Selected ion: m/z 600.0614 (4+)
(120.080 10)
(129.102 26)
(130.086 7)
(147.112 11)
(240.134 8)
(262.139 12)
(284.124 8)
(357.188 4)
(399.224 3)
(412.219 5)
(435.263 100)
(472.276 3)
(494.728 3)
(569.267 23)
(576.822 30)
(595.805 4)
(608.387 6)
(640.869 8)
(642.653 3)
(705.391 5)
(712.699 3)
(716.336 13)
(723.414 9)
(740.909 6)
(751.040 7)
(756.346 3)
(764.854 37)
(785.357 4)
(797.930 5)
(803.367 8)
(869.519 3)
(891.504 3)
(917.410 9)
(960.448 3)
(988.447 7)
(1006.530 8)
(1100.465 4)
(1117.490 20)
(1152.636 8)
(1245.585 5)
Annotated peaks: y7^2 at 435.26, b14^2 at 764.85, y10^2 at 576.82, y1-H2O at 129.10, b5 at 569.27, b10 at 1117.49, b6 at 716.34, y2 at 262.14, y1 at 147.11, imm F at 120.08, b8 at 917.41, int PAD at 284.12, y10 at 1152.64, b7 at 803.37, y11^2 at 640.87, y1-NH3 at 130.09, b20^3 at 751.04, b9 at 988.45, y13^2 at 740.91, y14^2 at 797.93, y12^2 at 705.39, int KPAD at 412.22, b11 at 1245.59, b3 at 357.19, b10-NH3 at 1100.47, precursor-NH3^4 at 595.81, b7-H2O at 785.36, b17^3 at 642.65, b19^3 at 712.70, y7 at 869.52, y4 at 472.28, b9^2 at 494.73, a9 at 960.45, b14-NH3^2 at 756.35
Plausible peptides:
1) AREPDFSNAEKPADIRQPIDK, probability 0.99
Modifications: none | Molecular formula: C103H165N31O35 | Mass error: +3.4 ppm | Explained intensity: 92% | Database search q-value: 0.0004 | Residues whose order the peaks leave open: A1-E3, P4-D5, P12-D14, I15-Q17, P18-I19

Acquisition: Peptides were produced with trypsin as the protease. Spectra were acquired by HCD fragmentation; the instrument was Orbitrap Fusion.